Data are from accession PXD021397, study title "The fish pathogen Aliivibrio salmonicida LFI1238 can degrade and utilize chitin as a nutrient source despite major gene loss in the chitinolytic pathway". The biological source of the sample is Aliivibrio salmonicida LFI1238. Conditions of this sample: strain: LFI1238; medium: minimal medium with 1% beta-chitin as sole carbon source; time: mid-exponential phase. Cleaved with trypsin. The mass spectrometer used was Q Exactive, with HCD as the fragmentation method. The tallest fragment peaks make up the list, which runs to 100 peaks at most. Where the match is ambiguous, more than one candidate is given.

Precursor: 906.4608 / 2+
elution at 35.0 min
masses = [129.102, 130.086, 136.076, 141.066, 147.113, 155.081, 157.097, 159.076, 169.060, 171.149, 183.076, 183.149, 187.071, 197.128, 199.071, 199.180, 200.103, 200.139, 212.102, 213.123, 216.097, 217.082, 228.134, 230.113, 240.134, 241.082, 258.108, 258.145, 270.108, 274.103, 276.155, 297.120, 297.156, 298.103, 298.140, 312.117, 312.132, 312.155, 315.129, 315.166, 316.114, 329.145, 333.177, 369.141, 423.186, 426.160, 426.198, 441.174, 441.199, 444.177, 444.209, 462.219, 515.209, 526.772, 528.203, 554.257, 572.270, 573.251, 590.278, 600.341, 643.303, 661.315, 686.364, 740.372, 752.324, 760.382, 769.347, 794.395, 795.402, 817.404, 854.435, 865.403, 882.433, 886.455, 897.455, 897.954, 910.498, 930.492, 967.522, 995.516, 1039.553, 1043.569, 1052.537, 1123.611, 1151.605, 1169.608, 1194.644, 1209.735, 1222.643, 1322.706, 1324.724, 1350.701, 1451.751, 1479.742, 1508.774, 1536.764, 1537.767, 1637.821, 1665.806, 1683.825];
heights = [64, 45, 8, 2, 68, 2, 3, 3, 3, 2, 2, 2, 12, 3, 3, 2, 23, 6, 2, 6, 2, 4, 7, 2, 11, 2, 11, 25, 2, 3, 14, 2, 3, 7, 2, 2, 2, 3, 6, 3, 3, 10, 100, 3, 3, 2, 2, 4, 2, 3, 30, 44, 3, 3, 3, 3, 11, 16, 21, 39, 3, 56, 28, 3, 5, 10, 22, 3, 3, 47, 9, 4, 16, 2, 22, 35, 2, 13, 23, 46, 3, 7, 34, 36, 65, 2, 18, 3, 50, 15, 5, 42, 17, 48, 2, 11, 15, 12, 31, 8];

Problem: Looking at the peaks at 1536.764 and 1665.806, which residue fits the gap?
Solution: With a residue mass of 129.043, glutamate (E) matches the gap of 129.042.

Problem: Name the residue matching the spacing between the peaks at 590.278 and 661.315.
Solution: It works out to 71.037, which fits alanine (A) (residue mass 71.037).

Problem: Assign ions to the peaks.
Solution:
129.102	y1-H2O
130.086	y1-NH3
147.113	y1
157.097	internal GV
159.076	internal EG-CO
169.060	internal EG-H2O
187.071	internal EG
197.128	a2
199.071	internal SE-H2O
200.103	internal AQ
217.082	internal SE
228.134	internal GVA
230.113	internal QE-CO
258.108	internal QE
258.145	y2-H2O
274.103	internal SEG
276.155	y2
297.120	internal QEG-H2O
298.103	internal EGE-H2O
312.155	b3
315.129	internal QEG
315.166	y3-H2O
316.114	internal EGE
329.145	internal AQE
333.177	y3
423.186	b4-H2O
441.199	b4
444.209	y4-H2O
462.219	y4
526.772	b10²⁺
572.270	y5-H2O
573.251	y5-NH3
590.278	y5
600.341	y11²⁺
643.303	y6-H2O
661.315	y6
686.364	y13²⁺
740.372	b14²⁺
752.324	b7-NH3
760.382	y7
769.347	b7
794.395	y15²⁺
817.404	y8
854.435	a8
865.403	b8-NH3
882.433	b8
897.455	parent-H2O²⁺
897.954	parent-NH3²⁺
930.492	y9
967.522	a9
995.516	b9
1043.569	y10
1052.537	b10
1123.611	a11
1151.605	b11
1194.644	a12
1222.643	b12
1322.706	a13
1350.701	b13
1451.751	a14
1479.742	b14
1508.774	a15
1536.764	b15
1537.767	b15 iso1
1637.821	a16
1665.806	b16

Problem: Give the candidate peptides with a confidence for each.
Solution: [-17.0265]-QLSEGDRIIGVAQEGEK
ID confidence: secure

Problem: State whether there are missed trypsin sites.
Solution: 1, C-terminal to R7.

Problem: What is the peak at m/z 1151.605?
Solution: Identity of m/z 1151.605: b11 - the first 11 residues (QLSEGDRIIGV), charge 1+.

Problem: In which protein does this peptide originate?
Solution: Tail-specific protease (prc, B6ELC6), residues 280 to 296.

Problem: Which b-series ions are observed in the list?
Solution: b3, b4, b7, b8, b9, b10, b11, b12, b13, b14, b15 and b16.